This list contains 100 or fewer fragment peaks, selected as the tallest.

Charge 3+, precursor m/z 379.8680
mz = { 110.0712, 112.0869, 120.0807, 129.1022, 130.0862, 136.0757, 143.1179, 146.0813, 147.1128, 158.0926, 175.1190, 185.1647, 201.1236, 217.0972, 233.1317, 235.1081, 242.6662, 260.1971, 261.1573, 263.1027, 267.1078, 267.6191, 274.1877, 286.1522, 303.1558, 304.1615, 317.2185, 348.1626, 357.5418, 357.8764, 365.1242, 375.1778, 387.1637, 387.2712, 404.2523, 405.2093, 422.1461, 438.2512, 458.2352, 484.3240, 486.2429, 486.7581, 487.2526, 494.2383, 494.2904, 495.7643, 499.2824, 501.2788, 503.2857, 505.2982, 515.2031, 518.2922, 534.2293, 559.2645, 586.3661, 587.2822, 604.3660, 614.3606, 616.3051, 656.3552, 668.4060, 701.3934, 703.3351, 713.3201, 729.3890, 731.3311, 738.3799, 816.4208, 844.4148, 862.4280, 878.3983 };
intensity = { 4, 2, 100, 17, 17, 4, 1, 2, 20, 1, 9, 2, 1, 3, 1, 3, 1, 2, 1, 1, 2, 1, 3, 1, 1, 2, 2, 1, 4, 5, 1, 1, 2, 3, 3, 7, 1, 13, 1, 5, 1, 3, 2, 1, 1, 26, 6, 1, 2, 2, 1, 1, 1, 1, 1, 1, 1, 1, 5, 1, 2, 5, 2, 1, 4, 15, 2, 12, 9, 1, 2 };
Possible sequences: {"FDDRVTSGLK": "very high, 99%"}
Elemental formula: C49H80N14O17
Error: -0.4 ppm
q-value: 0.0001
Organism: Dehalobacter restrictus
Measured neutral mass: 1136.582 Da
Peak assignments:
immonium R-17: 112.09
immonium F: 120.08
y1-18: 129.10
y1-17: 130.09
y1: 147.11
VT internal: 201.12
a2: 235.11
y2: 260.20
b2: 263.10
b4^2+: 267.62
y3: 317.22
DDR internal: 387.16
y4: 404.25
y8^2+: 438.25
y9-18^2+: 486.76
y9-17^2+: 487.25
y9^2+: 495.76
y5: 505.30
b4: 534.23
y6: 604.37
b8: 878.40

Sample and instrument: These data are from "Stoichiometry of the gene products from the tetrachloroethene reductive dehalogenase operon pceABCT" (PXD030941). Sample species: Dehalobacter restrictus. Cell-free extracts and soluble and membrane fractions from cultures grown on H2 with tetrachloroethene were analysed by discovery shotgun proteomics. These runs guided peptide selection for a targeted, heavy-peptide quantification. Enzyme used for proteolysis: trypsin. The instrument was Orbitrap Exploris 480, and the fragmentation method was HCD.